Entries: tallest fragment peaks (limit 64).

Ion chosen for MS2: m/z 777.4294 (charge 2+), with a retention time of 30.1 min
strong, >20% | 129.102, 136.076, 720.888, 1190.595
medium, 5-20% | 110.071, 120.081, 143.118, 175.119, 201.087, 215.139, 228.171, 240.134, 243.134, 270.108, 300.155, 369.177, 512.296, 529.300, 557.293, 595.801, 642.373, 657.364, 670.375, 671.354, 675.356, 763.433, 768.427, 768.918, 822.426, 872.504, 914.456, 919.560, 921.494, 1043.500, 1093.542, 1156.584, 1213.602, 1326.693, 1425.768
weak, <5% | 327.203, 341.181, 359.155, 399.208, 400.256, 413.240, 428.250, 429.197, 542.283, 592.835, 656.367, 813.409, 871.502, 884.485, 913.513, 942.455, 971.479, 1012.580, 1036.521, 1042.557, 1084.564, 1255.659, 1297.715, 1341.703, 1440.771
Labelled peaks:
175.119,y1 +R
884.485,y8
1012.580,y9 +K
656.367,y12++ +GLE
243.134,b2 +EL
300.155,b3 +G
413.240,b4 +L
542.283,b5 +E
670.375,b6 +K
215.139,a2
768.427,p-H2O++
768.918,p-NH3++
Candidate sequences: {"ELGLEKEDAALLPR": "80%", "LEGLEKEDAALLPR": "15%"}

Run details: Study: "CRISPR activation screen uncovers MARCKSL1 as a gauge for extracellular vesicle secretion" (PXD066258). The analysed material came from Homo sapiens. The proteins had been digested by trypsin. Note that fragmentation was by HCD.